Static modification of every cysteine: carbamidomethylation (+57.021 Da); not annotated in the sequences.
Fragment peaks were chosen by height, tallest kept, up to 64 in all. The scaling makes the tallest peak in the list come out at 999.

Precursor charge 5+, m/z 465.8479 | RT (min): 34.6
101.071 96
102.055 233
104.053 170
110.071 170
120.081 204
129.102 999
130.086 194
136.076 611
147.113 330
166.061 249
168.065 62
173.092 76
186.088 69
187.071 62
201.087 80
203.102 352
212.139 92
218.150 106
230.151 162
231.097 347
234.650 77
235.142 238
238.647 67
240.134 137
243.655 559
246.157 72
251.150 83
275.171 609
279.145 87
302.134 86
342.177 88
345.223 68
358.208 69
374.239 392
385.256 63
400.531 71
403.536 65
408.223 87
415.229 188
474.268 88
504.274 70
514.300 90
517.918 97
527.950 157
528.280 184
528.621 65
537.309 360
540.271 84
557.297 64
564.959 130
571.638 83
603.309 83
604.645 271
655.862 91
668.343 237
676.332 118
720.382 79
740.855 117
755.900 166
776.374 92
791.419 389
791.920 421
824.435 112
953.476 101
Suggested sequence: TKQGVTEAAEKTKEGVMYVGAK 0.99
Mods: none
Elemental formula: C100H169N27O34S
Cleavages seen: 16 of 21
Source protein: Gamma-synuclein (SNCG, O76070)
Residues whose order the peaks leave open: T1-K2, T6-E7, K11-K13, G15-V16
Labelled peaks:
101.071 immonium Q
102.055 immonium E
104.053 immonium M
129.102 y1-H2O
130.086 y1-NH3
136.076 immonium Y
147.113 y1
173.092 internal EA-CO
186.088 internal QG
187.071 internal EG
201.087 internal EA
203.102 internal TE-CO
212.139 b2-H2O
218.150 y2
230.151 b2
231.097 internal TE
275.171 y3
302.134 internal TEA
358.208 b3
374.239 y4
415.229 b4
504.274 y14 3+
514.300 b5
527.950 y15 3+
528.280 y15 3+ 13C
537.309 y5
604.645 y17 3+
655.862 y12 2+
668.343 y6
720.382 y13 2+
755.900 y14 2+
791.419 y15 2+
791.920 y15 2+ 13C
824.435 y8
953.476 y9

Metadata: Species of origin: Homo sapiens. The sample: run type: fraction series; material: ureter tissue; clinical group: healthy; extract: whole tissue protein extract, OFFGel isoelectric focusing prefractionation, tryptic digest; method: Q Exactive, 120 min reversed-phase gradient, DDA; fraction: OFFGel fraction 2. The protease here was trypsin. Which fragmentation method? HCD.